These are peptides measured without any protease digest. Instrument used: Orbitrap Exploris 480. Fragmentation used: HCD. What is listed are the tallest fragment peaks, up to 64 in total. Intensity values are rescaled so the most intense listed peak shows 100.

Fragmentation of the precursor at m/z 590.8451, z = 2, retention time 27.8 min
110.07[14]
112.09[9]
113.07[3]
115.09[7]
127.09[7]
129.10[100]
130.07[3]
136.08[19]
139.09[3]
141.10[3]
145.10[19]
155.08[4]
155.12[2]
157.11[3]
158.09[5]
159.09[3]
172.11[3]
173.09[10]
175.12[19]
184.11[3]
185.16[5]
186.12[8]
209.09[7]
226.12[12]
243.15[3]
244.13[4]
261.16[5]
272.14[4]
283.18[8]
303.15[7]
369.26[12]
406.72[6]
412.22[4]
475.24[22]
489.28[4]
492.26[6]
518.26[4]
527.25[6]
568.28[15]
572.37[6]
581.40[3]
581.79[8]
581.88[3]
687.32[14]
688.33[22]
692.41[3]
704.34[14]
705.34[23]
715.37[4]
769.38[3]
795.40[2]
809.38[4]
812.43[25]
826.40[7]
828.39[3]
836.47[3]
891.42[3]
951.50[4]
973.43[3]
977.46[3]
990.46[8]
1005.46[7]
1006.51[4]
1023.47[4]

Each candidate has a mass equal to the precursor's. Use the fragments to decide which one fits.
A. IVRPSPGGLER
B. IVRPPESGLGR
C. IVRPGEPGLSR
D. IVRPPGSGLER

Chosen: B (IVRPPESGLGR). Matches among the b and y ions: 5 for A, 8 for B, 5 for C and 5 for D.

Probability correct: 99%
Fragment matches: 112.09 = immonium R-NH3, 157.11 = y1-H2O, 158.09 = y1-NH3, 175.12 = y1, 185.16 = a2, 369.26 = b3, 406.72 = y8²⁺, 489.28 = y5, 692.41 = b6, 715.37 = y7, 795.40 = y8-NH3, 812.43 = y8, 836.47 = b8, 951.50 = y9-NH3
Likely also present: TAYRPDWNR (2+), giving 173.09 = b2, 475.24 = y3, 492.26 = b4, 687.32 = y5, 704.34 = b6